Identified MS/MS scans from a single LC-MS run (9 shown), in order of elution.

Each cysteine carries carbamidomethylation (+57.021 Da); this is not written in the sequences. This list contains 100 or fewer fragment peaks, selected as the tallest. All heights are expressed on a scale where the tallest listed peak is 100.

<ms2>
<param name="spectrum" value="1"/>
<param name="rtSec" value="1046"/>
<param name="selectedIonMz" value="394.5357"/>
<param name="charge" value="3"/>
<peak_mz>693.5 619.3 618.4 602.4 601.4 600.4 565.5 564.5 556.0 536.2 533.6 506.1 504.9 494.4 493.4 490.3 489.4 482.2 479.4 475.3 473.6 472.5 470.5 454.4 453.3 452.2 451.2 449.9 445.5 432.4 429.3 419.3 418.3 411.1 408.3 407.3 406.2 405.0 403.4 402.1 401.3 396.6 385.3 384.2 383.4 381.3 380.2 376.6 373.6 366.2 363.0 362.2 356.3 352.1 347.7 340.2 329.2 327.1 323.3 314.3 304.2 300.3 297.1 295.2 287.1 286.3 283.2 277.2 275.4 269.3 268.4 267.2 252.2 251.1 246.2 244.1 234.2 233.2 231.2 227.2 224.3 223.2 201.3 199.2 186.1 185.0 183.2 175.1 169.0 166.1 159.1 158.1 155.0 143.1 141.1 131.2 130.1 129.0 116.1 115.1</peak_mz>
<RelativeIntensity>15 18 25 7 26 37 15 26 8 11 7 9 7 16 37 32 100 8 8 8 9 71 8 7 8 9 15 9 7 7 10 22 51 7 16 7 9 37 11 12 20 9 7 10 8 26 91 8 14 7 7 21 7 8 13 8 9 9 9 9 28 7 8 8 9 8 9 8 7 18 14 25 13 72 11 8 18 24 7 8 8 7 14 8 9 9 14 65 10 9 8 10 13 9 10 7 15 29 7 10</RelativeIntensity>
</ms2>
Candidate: LHELAEANER
P(correct): 99%
Elemental formula: C49H80N16O18
Theoretical neutral mass: 1180.5836 Da
Bonds covered: 8 of 9
Residues whose order the peaks leave open: L1-H2
Fragment annotation: 175.1 = y1, 223.2 = a2, 233.2 = b2-H2O, 251.1 = b2, 286.3 = y2-H2O, 304.2 = y2, 380.2 = b3, 381.3 = b3 M+1, 418.3 = y3, 475.3 = b4-H2O, 489.4 = y4, 490.3 = y4 M+1, 493.4 = b4, 494.4 = b4 M+1, 564.5 = b5, 618.4 = y5

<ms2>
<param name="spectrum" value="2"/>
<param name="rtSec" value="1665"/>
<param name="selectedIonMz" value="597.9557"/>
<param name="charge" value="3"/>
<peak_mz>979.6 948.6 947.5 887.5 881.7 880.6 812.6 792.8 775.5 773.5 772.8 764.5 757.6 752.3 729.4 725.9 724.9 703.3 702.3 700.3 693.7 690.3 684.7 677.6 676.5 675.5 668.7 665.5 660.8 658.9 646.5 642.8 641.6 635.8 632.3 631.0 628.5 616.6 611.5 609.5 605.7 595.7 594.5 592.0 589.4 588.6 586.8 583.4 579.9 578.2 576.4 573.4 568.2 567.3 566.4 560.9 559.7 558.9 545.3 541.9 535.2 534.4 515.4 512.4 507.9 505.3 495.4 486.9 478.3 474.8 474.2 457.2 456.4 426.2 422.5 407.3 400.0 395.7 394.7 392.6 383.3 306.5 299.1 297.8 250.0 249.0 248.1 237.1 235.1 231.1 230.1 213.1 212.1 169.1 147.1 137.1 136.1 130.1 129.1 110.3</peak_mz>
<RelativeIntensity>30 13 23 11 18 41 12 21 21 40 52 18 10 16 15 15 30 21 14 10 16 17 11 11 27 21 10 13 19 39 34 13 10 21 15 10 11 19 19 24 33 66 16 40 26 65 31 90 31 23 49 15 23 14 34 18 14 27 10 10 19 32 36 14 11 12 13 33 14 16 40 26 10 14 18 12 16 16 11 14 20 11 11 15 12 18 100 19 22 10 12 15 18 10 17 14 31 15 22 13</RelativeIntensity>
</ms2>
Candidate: SRYGAETDVHAEIDTK
P(correct): 99%
Elemental formula: C75H118N22O29
Theoretical neutral mass: 1790.8435 Da
Bonds covered: 8 of 15
Residues whose order the peaks leave open: S1-Y3, G4-D8, I13-D14
Fragment annotation: 110.3 = immonium H, 136.1 = immonium Y, 147.1 = y1, 248.1 = y2, 407.3 = b3, 558.9 = b10++, 592.0 = parent-H2O+++, 594.5 = b11++, 605.7 = y5, 646.5 = b6-H2O, 658.9 = b12++, 676.5 = y6, 677.6 = y6 M+1, 693.7 = y13++, 772.8 = b14++, 880.6 = b8, 881.7 = b8 M+1, 979.6 = b9

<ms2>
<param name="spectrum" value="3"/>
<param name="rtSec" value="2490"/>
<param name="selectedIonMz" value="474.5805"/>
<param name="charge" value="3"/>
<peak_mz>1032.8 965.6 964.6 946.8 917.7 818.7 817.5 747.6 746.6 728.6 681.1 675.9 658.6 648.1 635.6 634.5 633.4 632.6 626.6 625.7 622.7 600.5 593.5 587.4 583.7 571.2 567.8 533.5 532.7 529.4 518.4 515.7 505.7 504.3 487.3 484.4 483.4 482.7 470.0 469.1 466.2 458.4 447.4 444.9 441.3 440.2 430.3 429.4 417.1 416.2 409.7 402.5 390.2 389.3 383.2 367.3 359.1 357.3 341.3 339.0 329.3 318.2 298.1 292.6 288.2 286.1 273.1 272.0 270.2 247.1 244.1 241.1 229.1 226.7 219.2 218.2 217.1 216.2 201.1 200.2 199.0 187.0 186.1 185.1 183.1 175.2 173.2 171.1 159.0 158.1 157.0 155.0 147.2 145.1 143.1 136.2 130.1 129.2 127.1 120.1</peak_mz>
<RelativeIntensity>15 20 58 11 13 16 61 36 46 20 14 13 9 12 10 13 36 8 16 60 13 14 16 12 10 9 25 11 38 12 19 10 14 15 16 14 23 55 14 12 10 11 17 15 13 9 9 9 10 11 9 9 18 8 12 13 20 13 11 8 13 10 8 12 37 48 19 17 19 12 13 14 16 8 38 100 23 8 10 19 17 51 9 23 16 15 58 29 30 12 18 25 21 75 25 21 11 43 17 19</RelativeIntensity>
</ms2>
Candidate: ATDAVFALDKGDAK
P(correct): 99%
Elemental formula: C62H100N16O22
Theoretical neutral mass: 1420.7198 Da
Bonds covered: 11 of 13
Residues whose order the peaks leave open: K10-D12
Fragment annotation: 120.1 = immonium F, 129.2 = y1-H2O, 145.1 = a2, 147.2 = y1, 173.2 = b2, 200.2 = y2-H2O, 218.2 = y2, 270.2 = b3-H2O, 288.2 = b3, 339.0 = b7++, 482.7 = y9++, 518.4 = y5, 532.7 = y10++, 567.8 = y11++, 587.4 = b6-H2O, 625.7 = y12++, 633.4 = y6, 634.5 = y6 M+1, 675.9 = y13++, 746.6 = y7, 817.5 = y8, 818.7 = y8 M+1, 964.6 = y9, 965.6 = y9 M+1

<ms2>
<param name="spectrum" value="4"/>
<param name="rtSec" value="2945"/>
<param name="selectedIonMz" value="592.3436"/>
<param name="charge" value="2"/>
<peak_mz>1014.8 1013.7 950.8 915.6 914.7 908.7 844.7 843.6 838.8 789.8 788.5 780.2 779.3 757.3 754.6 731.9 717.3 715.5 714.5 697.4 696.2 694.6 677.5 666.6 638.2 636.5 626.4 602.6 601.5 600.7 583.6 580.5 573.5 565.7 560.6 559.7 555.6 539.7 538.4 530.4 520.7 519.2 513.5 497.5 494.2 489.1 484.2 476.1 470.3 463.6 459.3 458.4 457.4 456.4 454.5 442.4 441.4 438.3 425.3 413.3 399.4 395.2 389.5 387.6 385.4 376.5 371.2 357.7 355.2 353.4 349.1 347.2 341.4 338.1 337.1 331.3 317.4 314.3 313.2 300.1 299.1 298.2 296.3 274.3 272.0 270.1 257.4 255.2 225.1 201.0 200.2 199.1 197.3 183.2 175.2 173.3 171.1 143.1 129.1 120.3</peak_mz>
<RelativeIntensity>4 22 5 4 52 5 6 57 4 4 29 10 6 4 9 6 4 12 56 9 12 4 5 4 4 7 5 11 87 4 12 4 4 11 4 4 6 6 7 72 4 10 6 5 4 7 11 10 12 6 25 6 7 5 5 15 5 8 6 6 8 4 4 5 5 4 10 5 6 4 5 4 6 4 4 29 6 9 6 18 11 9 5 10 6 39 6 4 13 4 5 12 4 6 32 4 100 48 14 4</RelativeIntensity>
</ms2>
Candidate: AVVAELAAQGVR
P(correct): 99%
Elemental formula: C51H90N16O16
Theoretical neutral mass: 1182.6721 Da
Bonds covered: 10 of 11
Residues whose order the peaks leave open: A1-V2
Fragment annotation: 143.1 = a2, 171.1 = b2, 175.2 = y1, 270.1 = b3, 274.3 = y2, 314.3 = y3-NH3, 331.3 = y3, 341.4 = b4, 441.4 = y4-H2O, 442.4 = a5 or y4-NH3, 459.3 = y4, 470.3 = b5, 530.4 = y5, 601.5 = y6, 602.6 = y6 M+1, 636.5 = b7-H2O, 714.5 = y7, 715.5 = y7 M+1, 843.6 = y8, 844.7 = y8 M+1, 914.7 = y9, 915.6 = y9 M+1, 1013.7 = y10, 1014.8 = y10 M+1

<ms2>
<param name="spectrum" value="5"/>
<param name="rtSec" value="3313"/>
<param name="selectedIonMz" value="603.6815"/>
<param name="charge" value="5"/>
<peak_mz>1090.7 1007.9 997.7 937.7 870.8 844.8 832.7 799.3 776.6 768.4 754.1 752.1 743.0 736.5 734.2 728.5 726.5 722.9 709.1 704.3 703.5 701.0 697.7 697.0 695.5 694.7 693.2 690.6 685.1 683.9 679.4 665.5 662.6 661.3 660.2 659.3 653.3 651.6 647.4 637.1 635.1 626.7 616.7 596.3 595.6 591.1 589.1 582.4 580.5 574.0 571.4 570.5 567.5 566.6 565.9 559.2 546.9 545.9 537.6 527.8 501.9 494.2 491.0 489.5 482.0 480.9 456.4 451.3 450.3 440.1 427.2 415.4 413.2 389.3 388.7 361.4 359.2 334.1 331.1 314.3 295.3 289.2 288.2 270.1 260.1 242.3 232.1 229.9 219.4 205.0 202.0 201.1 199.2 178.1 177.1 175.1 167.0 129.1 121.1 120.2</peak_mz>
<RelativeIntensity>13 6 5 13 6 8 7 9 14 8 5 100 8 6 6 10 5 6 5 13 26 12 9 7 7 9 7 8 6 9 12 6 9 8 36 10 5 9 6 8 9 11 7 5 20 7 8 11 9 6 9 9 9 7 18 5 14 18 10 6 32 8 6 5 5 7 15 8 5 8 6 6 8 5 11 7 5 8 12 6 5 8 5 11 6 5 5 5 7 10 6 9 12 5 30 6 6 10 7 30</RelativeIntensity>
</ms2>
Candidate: GFM[Oxidation]TTIHSYTNDQPSLDQMHKDLYR
P(correct): 98%
Elemental formula: C130H196N36O43S2
Theoretical neutral mass: 3013.3698 Da
Bonds covered: 7 of 24
Residues whose order the peaks leave open: G1-F2, M3-Q13, L16-D17, Q18-D22, L23-Y24
Fragment annotation: 120.2 = immonium F, 175.1 = y1, 177.1 = a2, 205.0 = b2, 334.1 = b3-H2O or b6++, 451.3 = y3, 501.9 = y12+++, 545.9 = y8++, 660.2 = y10++, 683.9 = b12-H2O++, 703.5 = y11++, 752.1 = y12++, 937.7 = y23+++, 1090.7 = y8

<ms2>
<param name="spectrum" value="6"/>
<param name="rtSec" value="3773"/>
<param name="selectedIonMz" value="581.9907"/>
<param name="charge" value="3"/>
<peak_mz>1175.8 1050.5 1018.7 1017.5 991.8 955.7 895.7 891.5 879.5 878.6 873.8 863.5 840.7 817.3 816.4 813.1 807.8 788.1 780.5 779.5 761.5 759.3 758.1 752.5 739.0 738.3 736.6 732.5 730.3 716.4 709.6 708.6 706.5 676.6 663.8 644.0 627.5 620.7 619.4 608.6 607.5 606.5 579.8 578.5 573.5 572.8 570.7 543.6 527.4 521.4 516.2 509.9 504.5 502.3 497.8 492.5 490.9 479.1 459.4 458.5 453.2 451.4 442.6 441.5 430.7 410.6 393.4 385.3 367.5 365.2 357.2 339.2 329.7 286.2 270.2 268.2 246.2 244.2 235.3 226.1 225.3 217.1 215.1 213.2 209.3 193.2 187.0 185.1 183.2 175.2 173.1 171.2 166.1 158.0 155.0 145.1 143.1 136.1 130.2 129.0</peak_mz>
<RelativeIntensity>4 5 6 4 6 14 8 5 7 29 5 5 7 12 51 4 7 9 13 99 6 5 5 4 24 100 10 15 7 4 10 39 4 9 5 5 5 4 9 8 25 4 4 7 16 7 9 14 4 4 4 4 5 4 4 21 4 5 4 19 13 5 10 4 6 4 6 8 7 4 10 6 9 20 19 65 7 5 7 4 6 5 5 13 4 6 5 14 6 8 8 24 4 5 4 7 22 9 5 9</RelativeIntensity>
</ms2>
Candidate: IGVPRPGYPAYDGILR
P(correct): 99%
Elemental formula: C81H126N22O21
Theoretical neutral mass: 1742.9468 Da
Bonds covered: 7 of 15
Residues whose order the peaks leave open: I1-G2, P4-Y8, P9-A10, G13-L15
Fragment annotation: 136.1 = immonium Y, 143.1 = a2, 171.2 = b2, 175.2 = y1, 270.2 = b3, 453.2 = y8++, 458.5 = y4, 459.4 = y4 M+1, 492.5 = y13+++, 573.5 = y5, 644.0 = b12++, 736.6 = y6, 738.3 = y13++

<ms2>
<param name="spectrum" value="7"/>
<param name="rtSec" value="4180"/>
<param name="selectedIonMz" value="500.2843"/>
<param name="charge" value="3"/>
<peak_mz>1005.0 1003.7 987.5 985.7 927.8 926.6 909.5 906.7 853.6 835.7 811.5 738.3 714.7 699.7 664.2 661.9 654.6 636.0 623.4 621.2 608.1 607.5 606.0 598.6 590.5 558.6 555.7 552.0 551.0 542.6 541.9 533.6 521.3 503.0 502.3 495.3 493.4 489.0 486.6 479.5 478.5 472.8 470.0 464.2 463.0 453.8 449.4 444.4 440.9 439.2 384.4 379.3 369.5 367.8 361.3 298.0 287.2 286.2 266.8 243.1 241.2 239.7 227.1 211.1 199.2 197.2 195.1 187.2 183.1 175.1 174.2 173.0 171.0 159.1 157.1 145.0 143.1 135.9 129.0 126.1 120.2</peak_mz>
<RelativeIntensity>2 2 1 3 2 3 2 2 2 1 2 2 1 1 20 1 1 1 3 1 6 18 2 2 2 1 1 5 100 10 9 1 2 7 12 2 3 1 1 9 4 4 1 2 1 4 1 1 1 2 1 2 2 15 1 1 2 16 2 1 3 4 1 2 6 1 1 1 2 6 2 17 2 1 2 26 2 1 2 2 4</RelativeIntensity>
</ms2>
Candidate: TALLPPALEDFRR
P(correct): 99%
Elemental formula: C68H111N19O19
Theoretical neutral mass: 1497.8304 Da
Bonds covered: 4 of 12
Residues whose order the peaks leave open: T1-A2, P5-R12
Fragment annotation: 120.2 = immonium F, 145.0 = a2, 173.0 = b2, 175.1 = y1, 286.2 = b3, 367.8 = y9+++, 502.3 = y8++ or b10-H2O++, 541.9 = y9-H2O++, 542.6 = y9-NH3++, 551.0 = y9++, 607.5 = y10++, 664.2 = b7 or y11++

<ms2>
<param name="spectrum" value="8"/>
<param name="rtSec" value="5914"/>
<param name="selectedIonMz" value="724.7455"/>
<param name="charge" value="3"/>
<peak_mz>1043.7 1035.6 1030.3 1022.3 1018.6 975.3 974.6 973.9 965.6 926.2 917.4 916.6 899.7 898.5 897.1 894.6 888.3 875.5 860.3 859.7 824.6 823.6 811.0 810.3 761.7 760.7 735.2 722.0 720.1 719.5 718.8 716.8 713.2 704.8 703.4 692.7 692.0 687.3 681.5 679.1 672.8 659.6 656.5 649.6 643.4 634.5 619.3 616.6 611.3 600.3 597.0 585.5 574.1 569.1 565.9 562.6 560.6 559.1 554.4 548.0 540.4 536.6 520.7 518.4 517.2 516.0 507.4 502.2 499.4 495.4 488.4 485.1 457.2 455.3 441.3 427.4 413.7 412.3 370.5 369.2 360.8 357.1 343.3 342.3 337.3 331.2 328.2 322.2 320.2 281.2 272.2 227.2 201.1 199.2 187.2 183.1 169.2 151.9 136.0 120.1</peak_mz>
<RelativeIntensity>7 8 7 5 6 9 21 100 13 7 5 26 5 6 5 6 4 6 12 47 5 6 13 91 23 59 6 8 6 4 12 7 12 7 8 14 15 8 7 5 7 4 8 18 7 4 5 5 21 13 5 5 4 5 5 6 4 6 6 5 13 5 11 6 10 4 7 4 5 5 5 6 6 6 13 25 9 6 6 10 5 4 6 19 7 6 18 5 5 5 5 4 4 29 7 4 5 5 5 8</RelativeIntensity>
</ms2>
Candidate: LLDLVVHALYSDREIFLR
P(correct): 99%
Elemental formula: C101H162N26O27
Theoretical neutral mass: 2171.2103 Da
Bonds covered: 9 of 17
Residues whose order the peaks leave open: A8-L9, S11-R18
Fragment annotation: 120.1 = immonium F, 199.2 = a2, 227.2 = b2, 342.3 = b3, 455.3 = b4, 540.4 = y13+++, 554.4 = b5, 600.3 = y9++, 611.3 = y15+++, 649.6 = y16+++, 687.3 = y17+++, 692.0 = y11++, 718.8 = parent-H2O+++, 760.7 = y12++, 810.3 = y13++, 859.7 = y14++, 973.9 = y16++, 974.6 = b9, 1035.6 = y8

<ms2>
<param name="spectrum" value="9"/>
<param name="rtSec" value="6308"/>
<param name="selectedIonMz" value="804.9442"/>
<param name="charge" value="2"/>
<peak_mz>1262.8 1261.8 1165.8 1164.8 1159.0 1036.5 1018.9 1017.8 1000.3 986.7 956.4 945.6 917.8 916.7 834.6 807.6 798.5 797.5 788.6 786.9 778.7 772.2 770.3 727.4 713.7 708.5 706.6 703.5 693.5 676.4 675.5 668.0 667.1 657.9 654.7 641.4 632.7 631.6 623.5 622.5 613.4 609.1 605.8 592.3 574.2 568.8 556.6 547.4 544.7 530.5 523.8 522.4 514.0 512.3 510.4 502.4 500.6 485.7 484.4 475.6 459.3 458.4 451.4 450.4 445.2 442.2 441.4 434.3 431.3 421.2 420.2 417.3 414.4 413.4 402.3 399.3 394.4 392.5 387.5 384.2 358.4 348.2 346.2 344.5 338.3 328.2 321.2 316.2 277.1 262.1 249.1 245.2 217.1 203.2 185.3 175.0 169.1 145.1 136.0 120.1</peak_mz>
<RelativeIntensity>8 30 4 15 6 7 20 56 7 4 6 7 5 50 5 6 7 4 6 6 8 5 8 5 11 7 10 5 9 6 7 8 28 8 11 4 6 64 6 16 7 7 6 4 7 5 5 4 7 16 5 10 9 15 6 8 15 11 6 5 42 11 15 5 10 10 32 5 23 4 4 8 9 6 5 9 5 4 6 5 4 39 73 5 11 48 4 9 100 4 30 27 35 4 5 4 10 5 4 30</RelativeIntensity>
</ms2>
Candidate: FEAPFTLPALALYR
P(correct): 99%
Elemental formula: C79H117N17O19
Theoretical neutral mass: 1607.8712 Da
Bonds covered: 9 of 13
Residues whose order the peaks leave open: F1-E2, L7-P8, A9-L10, Y13-R14
Fragment annotation: 249.1 = a2, 277.1 = b2, 321.2 = y2-NH3, 338.3 = y2, 348.2 = b3, 417.3 = a4, 445.2 = b4, 451.4 = y3, 459.3 = y8++, 500.6 = y9-H2O++, 522.4 = y4, 622.5 = y11-H2O++, 631.6 = y11++, 667.1 = y12++, 675.5 = b6-H2O, 693.5 = b6, 706.6 = y6, 916.7 = y8, 917.8 = y8 M+1, 1017.8 = y9, 1018.9 = y9 M+1, 1164.8 = y10, 1165.8 = y10 M+1, 1261.8 = y11, 1262.8 = y11 M+1

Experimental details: Biological source: Methylorubrum extorquens PA1. Proteins were proteolysed with trypsin. Which instrument and fragmentation? Orbitrap Fusion and HCD. Low-resolution MS/MS; allow 0.5 m/z on fragment masses.